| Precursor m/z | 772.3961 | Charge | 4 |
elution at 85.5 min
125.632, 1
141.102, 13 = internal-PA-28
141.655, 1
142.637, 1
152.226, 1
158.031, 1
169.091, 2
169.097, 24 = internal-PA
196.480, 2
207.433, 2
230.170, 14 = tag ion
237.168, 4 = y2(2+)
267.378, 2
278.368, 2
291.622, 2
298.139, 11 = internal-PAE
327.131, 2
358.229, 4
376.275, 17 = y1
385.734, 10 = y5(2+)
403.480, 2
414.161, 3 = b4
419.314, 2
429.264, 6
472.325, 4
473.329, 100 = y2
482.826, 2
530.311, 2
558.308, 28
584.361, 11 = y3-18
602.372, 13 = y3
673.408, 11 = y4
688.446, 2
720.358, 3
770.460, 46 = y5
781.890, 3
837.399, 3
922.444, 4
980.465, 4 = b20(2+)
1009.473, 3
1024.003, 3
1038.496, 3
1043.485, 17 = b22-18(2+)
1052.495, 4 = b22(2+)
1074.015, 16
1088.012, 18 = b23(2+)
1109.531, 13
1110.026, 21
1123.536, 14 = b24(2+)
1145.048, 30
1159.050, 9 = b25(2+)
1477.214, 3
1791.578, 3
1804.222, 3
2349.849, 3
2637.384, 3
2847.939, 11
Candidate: (ac)-AENGESSGPPRPSRGPAAAQGSAAAPAEPK(tmt)
How sure: 0.90
Also possible: none in contention
Formula: C126[13C]4H209N40[15N]O46 | Precursor mass error: +5.6 ppm | Backbone bonds with an ion: 10 of 29 | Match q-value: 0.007 | Protein: Ubiquilin-2 (UBQLN2, Q9UHD9)

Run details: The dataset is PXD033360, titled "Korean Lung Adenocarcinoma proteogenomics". Sample organism: Homo sapiens. Cryo-pulverized tissue lysed in 8 M urea, reduced, alkylated, LysC/trypsin digested, TMT 10-plex labelled, high-pH reversed-phase fractionated (24 fractions), nanoLC C18 50 cm, 180 min gradient, Q Exactive DDA HCD. Experimental condition: material: lung tissue; clinical group: never-smoker lung adenocarcinoma without EGFR or ALK alteration; extract: tryptic peptides, high-pH reversed-phase fraction, global proteome; fraction: 5. Proteins were digested with trypsin. The instrument in this experiment was Q Exactive; ions were fragmented by HCD.